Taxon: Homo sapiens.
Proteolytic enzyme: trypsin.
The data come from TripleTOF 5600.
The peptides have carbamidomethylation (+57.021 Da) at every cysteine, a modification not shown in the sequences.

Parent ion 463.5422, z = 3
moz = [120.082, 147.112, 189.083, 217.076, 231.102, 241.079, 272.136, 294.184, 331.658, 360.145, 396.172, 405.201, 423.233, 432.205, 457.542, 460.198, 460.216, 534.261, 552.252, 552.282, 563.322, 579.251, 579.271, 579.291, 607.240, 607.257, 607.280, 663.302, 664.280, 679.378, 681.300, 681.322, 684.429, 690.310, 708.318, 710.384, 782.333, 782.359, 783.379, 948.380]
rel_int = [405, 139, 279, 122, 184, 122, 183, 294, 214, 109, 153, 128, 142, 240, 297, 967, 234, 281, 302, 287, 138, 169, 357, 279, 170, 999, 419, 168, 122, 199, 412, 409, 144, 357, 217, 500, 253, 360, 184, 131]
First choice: RDMGFTEEEFK
Posterior probability: 99%
Modified residues: none; Theoretical neutral mass: 1387.6078 Da; Matched intensity: 54%; Bond coverage: 6 of 10; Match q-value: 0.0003; Precursor neutral mass: 1387.605 Da
Labelled peaks:
- immonium F, 120.082
- y1, 147.112
- b2, 272.136
- y2, 294.184
- a4, 432.205
- precursor-H2O+++, 457.542
- b4, 460.198
- y4-H2O, 534.261
- a5, 579.271
- b5, 607.257
- y5-H2O, 663.302
- y5-NH3, 664.280
- y5, 681.300
- b6-H2O, 690.310
- b6, 708.318
- y6, 782.359
- b8-H2O, 948.380